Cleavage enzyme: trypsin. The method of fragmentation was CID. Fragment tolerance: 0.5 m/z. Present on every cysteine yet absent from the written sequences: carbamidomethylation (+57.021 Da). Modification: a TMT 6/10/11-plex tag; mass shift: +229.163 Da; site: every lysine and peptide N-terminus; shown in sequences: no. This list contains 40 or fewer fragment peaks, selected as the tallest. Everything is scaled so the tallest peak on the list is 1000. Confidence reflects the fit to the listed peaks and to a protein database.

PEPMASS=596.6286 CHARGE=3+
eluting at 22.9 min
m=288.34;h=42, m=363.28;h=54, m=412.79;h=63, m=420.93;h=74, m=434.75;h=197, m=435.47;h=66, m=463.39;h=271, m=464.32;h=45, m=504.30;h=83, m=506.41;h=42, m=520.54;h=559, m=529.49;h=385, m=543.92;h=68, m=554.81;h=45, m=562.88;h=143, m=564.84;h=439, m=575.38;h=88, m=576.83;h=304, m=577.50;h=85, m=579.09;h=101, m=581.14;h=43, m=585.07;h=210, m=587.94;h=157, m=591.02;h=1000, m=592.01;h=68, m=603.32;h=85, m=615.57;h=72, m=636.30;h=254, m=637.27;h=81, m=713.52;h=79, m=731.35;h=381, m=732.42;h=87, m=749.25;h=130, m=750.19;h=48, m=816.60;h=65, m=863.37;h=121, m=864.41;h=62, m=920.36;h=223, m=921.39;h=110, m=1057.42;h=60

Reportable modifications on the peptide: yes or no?
Nope.

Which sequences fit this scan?
* CNVQHGNLGSETSR 0.99

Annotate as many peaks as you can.
363.28 -> y3; 636.30 -> y6; 749.25 -> y7; 863.37 -> y8; 920.36 -> y9; 1057.42 -> y10; 529.49 -> y10^2; 504.30 -> b2; 603.32 -> b3; 731.35 -> b4; 434.75 -> b5^2; 463.39 -> b6^2; 520.54 -> b7^2; 576.83 -> b8^2; 575.38 -> a3; 637.27 -> y6 iso1; 732.42 -> b4 iso1; 750.19 -> y7 iso1; 864.41 -> y8 iso1; 921.39 -> y9 iso1